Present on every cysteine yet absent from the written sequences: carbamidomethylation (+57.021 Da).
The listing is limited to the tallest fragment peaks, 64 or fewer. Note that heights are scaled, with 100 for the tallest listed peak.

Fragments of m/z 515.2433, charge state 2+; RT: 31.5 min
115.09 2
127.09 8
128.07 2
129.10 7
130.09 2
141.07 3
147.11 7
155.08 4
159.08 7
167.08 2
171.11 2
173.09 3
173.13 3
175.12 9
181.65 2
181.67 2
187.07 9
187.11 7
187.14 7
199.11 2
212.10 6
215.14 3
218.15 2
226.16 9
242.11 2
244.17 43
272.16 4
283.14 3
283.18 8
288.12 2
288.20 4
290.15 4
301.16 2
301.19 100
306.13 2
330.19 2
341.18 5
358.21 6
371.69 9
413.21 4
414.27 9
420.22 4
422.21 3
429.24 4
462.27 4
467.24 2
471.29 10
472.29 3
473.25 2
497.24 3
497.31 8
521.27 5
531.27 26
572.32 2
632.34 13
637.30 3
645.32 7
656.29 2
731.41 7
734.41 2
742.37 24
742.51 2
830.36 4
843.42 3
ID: GETPNPCVR
Reliability: 99%
Chemical formula: C41H68N14O15S; Monoisotopic mass: 1028.4709 Da; Error: +1.1 ppm; Share of listed intensity explained: 22%; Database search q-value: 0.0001; Species: Mycobacterium tuberculosis
Assignments:
115.09 2 ?
127.09 8 ?
128.07 2 ?
129.10 7 ?
130.09 2 ?
141.07 3 ?
147.11 7 ?
155.08 4 ?
159.08 7 a2
167.08 2 ?
171.11 2 ?
173.09 3 ?
173.13 3 ?
175.12 9 y1
181.65 2 ?
181.67 2 ?
187.07 9 b2
187.11 7 ?
187.14 7 ?
199.11 2 ?
212.10 6 ?
215.14 3 ?
218.15 2 ?
226.16 9 ?
242.11 2 ?
244.17 43 ?
272.16 4 ?
283.14 3 ?
283.18 8 ?
288.12 2 b3
288.20 4 ?
290.15 4 ?
301.16 2 ?
301.19 100 ?
306.13 2 ?
330.19 2 ?
341.18 5 ?
358.21 6 ?
371.69 9 y6++
413.21 4 y7-H2O++
414.27 9 ?
420.22 4 ?
422.21 3 y7++
429.24 4 ?
462.27 4 ?
467.24 2 ?
471.29 10 ?
472.29 3 ?
473.25 2 ?
497.24 3 ?
497.31 8 ?
521.27 5 ?
531.27 26 y4
572.32 2 ?
632.34 13 ?
637.30 3 ?
645.32 7 y5
656.29 2 ?
731.41 7 ?
734.41 2 ?
742.37 24 y6
742.51 2 ?
830.36 4 ?
843.42 3 y7

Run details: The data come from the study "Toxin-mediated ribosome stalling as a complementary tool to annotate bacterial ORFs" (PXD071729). Sampled organism(s): Mycobacterium tuberculosis H37Rv. Protease used: trypsin. Tandem mass spectra were obtained on Orbitrap Eclipse.